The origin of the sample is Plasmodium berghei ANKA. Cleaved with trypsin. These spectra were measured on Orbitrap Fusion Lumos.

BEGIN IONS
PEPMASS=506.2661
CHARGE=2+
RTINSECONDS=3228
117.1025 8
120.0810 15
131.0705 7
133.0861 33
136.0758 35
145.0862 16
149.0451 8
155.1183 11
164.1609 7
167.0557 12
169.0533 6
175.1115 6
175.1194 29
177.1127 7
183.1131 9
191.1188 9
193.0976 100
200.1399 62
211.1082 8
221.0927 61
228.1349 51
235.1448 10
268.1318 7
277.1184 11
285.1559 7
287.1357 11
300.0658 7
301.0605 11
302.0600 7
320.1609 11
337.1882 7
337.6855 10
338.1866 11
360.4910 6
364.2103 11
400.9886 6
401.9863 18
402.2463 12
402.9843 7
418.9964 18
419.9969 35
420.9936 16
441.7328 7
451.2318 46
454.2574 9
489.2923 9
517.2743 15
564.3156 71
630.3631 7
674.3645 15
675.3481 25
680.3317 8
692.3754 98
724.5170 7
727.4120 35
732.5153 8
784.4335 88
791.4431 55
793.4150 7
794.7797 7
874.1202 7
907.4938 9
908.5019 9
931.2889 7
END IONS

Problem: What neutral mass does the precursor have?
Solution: 1010.518 Da. Working: subtract the proton mass 1.00728 from the m/z, then multiply by 2.

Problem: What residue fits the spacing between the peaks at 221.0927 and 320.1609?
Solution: Delta = 99.0682; match: valine (V) (residue mass 99.0684).

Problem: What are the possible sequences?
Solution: GYVQIFER
Posterior probability: 99%

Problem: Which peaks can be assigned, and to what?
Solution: a2+ (193.0976), y5+ (692.3754), y4+ (564.3156), b2+ (221.0927), y6+ (791.4431), y3+ (451.2318), imm(Y) (136.0758), y1+ (175.1194), y5-NH3+ (675.3481), imm(F) (120.0810), y5-H2O+ (674.3645), b3+ (320.1609), y2-NH3+ (287.1357), int FE (277.1184), y5-H2O++ (337.6855)
Likely interfering peptide: NLGPLDNLR/2 at m/z 506.28, with b2+ (228.1349), b3+ (285.1559), y3+ (402.2463), y4+ (517.2743), y5+ (630.3631), y6+ (727.4120), y7+ (784.4335)